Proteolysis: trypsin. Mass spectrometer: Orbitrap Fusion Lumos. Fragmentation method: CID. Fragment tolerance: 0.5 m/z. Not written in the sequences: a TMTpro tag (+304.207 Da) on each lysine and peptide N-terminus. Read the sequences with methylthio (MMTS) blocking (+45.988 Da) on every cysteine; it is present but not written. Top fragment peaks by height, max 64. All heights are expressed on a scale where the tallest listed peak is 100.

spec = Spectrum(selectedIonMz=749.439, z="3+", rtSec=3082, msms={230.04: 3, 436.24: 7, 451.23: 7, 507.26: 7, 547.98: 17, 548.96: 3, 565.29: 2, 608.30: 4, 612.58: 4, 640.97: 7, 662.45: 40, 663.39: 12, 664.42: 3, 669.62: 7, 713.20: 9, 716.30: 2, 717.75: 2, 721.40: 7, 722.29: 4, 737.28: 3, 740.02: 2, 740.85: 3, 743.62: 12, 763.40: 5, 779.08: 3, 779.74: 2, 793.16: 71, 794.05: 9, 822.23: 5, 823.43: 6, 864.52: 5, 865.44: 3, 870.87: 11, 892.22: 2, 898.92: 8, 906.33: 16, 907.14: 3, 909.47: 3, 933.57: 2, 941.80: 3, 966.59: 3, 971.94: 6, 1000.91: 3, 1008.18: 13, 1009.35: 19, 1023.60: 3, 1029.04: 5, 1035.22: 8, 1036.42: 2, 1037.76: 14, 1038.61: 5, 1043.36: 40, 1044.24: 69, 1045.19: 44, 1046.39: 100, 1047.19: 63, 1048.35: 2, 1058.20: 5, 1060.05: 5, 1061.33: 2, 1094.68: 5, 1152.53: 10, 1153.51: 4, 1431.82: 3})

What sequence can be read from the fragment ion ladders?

With m/z 749.439 and charge 3+, the precursor has a neutral mass of 2245.295 Da.

Series: y; read from: C-terminus; start: water plus a proton (19.018):
y1 451.23: +432.21 = K(+304.21)
y2 565.29: +114.06 = N
y3 662.45: +97.16 = P
y4 1094.68: +432.23 = K(+304.21)
Last y ion to MH+: 1151.62 = residues left unassigned

The b series is read from the N-terminus and starts from a proton (1.007):
b1 436.24: +435.23 = M with the terminal +304.21
b2 507.26: +71.02 = A
b3 608.30: +101.04 = T
b4 721.40: +113.10 = L/I
b6 909.47: +188.07 = a mass that would fit G + M, or S + T
b7 966.59: +57.12 = G
b8 1023.60: +57.01 = G
b9 1152.53: +128.93 = E

Reading, N- to C-terminus: MATL<gap 188.07>GGEKPNK (unresolved stretches are given as masses). L stands for leucine or isoleucine, which have the same mass.

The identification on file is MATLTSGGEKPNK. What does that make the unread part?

TS weighs 188.080, for the gap of 188.07.
Its calculated mass is 2245.292 Da, and the precursor gives 2245.295.

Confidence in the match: 99%
Fragment assignments: y1 +K = 451.23; y2 +N = 565.29; y3 +P = 662.45; y4 +K = 1094.68; y4²⁺ = 547.98; y6²⁺ +GE = 640.97; y7²⁺ +G = 669.62; y8²⁺ +S = 713.20; y9²⁺ +T = 763.40; y11²⁺ +TL = 870.87; y12²⁺ +A = 906.33; b1 +M = 436.24; b2 +A = 507.26; b3 +T = 608.30; b4 +L = 721.40; b6 +TS = 909.47; b7 +G = 966.59; b8 +G = 1023.60; b9 +E = 1152.53; b10²⁺ +K = 793.16; precursor-H2O³⁺ = 743.62; y3 isotope = 663.39; b9 isotope = 1153.51